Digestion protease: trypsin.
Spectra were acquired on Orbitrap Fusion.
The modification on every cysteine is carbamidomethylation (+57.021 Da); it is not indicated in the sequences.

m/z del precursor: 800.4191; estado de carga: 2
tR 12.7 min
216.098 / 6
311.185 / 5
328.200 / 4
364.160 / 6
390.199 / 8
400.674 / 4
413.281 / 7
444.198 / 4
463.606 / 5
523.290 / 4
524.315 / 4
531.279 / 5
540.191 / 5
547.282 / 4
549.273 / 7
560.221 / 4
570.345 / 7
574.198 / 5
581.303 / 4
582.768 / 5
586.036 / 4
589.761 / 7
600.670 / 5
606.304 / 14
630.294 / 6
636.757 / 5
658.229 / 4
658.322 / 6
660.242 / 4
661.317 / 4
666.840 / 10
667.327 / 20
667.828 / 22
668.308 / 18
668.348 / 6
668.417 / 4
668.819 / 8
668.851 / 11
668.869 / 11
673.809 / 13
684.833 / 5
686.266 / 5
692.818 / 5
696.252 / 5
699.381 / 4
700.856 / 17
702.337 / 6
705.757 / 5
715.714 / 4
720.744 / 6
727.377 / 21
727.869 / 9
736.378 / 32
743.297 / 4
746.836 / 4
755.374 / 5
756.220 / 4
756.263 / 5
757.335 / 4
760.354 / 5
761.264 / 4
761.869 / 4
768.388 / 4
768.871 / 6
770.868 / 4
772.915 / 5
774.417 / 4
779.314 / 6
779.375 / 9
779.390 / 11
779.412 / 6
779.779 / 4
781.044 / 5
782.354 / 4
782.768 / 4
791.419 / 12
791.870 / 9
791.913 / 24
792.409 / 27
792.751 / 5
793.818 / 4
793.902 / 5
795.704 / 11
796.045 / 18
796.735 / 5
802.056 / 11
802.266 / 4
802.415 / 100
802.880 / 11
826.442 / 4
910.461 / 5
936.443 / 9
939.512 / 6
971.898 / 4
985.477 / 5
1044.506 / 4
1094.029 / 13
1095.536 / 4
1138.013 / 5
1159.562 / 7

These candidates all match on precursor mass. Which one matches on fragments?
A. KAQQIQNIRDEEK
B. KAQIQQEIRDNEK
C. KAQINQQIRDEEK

Choice B (KAQIQQEIRDNEK). Tally of matched b and y ions: 4 for A, 10 for B and 5 for C.

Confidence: 0.95
Peak labels: 328.200 [b3] | 390.199 [y3] | 661.317 [y5] | 700.856 [y11^2] | 727.377 [b12^2] | 727.869 [y12-NH3^2] | 736.378 [y12^2] | 774.417 [y6] | 791.419 [prec-H2O^2] | 791.913 [prec-NH3^2] | 792.409 [prec-NH3^2 M+1] | 826.442 [b7] | 939.512 [b8] | 1159.562 [y9]